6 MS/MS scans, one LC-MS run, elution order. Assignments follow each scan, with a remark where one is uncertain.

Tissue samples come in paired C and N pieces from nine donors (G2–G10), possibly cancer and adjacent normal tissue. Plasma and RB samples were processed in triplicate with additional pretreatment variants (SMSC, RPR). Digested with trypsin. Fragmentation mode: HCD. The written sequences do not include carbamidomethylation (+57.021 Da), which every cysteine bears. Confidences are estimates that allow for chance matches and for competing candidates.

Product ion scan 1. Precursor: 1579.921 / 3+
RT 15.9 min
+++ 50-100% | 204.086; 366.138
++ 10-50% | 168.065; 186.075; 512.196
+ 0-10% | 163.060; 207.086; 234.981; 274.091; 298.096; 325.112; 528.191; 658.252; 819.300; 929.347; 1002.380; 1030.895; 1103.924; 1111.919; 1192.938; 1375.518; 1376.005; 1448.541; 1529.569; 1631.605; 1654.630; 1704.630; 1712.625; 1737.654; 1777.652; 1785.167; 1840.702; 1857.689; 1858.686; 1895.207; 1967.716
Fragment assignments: nothing assigned
Possible identities: no reliable match

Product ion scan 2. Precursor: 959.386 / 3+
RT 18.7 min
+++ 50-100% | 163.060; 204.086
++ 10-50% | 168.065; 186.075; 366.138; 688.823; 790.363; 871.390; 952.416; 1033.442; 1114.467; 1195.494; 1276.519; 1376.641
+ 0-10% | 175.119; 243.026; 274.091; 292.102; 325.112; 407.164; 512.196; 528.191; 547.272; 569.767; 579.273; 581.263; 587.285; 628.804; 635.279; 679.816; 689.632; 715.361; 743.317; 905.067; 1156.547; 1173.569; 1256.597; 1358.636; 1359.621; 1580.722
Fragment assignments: nothing assigned
Possible identities: unassigned

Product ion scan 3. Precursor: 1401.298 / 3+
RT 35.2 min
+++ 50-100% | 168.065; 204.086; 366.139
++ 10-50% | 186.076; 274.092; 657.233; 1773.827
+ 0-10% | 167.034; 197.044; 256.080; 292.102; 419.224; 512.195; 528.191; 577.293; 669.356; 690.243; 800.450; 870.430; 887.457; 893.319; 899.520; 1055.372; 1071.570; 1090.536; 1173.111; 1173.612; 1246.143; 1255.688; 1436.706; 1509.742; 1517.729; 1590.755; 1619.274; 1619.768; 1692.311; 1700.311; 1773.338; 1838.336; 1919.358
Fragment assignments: 419.224 [y4]; 577.293 [y6]; 887.457 [y9]; 800.450 [b8]; 899.520 [b9]; 1071.570 [b11]; 1255.688 [b13]; 870.430 [y9-NH3]; 669.356 [b7-H2O]; 168.065 [oxonium HexNAc-2H2O]; 186.076 [oxonium HexNAc-H2O]; 204.086 [oxonium HexNAc]; 274.092 [oxonium NeuAc-H2O]; 292.102 [oxonium NeuAc]; 366.139 [oxonium HexHexNAc]; 512.195 [oxonium HexHexNAcFuc]; 528.191 [oxonium Hex2HexNAc]; 657.233 [oxonium HexHexNAcNeuAc]; 1173.111 [Y1 2+]; 1246.143 [Y1+Fuc 2+]; 1436.706 [Y4 2+]; 1517.729 [Y5 2+]; 1173.612 [Y1 2+ isotope]
Possible identities: {"SLTQGSLIVGDLAPVN(HexNAc4Hex5Fuc1NeuAc1)GTSQGK": "90%"}
PTMs: an N-glycan of composition HexNAc4Hex5Fuc1NeuAc1 on N16
Residues the ladder does not order: S1-I8, G10-D11, L12-A13, P14-N16, G17-T18, S19-K22

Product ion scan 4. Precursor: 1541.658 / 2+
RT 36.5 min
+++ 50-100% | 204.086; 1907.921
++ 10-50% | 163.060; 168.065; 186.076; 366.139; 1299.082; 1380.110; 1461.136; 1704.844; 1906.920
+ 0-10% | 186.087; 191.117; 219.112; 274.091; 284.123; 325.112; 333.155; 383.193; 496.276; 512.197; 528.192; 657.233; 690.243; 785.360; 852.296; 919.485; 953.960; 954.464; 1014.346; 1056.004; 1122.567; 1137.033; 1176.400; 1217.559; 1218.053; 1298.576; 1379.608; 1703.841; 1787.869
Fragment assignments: nothing assigned
Possible identities: no peptide assigned

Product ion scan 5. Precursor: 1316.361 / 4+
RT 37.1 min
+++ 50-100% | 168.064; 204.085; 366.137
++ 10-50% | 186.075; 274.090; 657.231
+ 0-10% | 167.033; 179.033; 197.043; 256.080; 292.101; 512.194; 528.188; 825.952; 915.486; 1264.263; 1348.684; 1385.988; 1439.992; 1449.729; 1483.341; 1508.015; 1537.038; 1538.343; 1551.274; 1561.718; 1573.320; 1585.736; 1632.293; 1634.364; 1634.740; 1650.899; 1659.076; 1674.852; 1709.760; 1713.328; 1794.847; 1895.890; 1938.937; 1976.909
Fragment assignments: nothing assigned
Possible identities: unknown

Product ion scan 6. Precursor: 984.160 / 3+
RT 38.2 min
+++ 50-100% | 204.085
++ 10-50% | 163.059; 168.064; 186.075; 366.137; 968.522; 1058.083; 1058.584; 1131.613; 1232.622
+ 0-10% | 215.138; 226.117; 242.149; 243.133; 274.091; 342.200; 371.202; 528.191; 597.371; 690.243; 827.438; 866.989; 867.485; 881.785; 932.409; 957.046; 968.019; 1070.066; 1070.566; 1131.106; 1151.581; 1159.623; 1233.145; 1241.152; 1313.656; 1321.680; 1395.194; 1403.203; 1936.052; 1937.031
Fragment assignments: 371.202 [y3]; 597.371 [y5]; 243.133 [b2]; 342.200 [b3]; 215.138 [a2]; 168.064 [oxonium HexNAc-2H2O]; 186.075 [oxonium HexNAc-H2O]; 204.085 [oxonium HexNAc]; 366.137 [oxonium HexHexNAc]; 528.191 [oxonium Hex2HexNAc]; 827.438 [Y3 3+]; 1058.083 [Y1 2+]; 1131.106 [Y1+Fuc 2+]; 1159.623 [Y2 2+]; 1321.680 [Y4 2+]; 1058.584 [Y1 2+ isotope]; 1131.613 [Y1+Fuc 2+ isotope]
Possible identities: {"IEVLVSNATQFIILHSK, glycosylated (about 1038 Da of glycan, composition uncertain)": "90%"}